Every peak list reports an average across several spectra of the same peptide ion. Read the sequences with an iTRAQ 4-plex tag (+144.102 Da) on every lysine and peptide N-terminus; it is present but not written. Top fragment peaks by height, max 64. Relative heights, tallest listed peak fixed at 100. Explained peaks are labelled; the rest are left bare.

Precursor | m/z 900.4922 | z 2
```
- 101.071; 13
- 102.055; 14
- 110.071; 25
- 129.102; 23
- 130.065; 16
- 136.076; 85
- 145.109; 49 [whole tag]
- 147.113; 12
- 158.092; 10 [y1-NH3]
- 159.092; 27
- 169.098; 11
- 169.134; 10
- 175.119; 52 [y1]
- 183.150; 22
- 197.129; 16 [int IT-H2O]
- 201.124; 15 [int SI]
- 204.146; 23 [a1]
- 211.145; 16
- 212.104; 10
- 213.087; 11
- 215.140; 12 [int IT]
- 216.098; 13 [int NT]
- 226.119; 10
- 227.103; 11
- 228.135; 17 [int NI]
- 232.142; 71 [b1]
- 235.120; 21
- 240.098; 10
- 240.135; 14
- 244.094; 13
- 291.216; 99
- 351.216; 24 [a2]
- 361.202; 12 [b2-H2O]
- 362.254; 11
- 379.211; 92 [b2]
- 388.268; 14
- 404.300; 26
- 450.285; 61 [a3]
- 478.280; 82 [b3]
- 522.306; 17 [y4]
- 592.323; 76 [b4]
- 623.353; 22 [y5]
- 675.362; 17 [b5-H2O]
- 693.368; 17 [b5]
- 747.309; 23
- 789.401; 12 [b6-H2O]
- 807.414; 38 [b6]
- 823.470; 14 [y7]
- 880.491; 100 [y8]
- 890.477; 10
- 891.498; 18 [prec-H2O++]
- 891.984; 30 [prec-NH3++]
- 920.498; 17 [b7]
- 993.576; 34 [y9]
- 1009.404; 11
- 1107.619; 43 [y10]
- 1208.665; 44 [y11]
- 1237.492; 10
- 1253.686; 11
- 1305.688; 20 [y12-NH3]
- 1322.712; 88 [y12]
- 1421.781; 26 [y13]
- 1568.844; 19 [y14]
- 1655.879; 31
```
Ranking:
  SFVNTNIGSITSFLR (0.99)
Monoisotopic mass: 1798.9699 Da | Intensity explained: 66% | Backbone bonds with an ion: 11 of 14 | Order not shown by the fragments: S9-I10, S12-L14

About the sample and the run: This one is from Plasmodium falciparum. MS2 fragmentation method: HCD.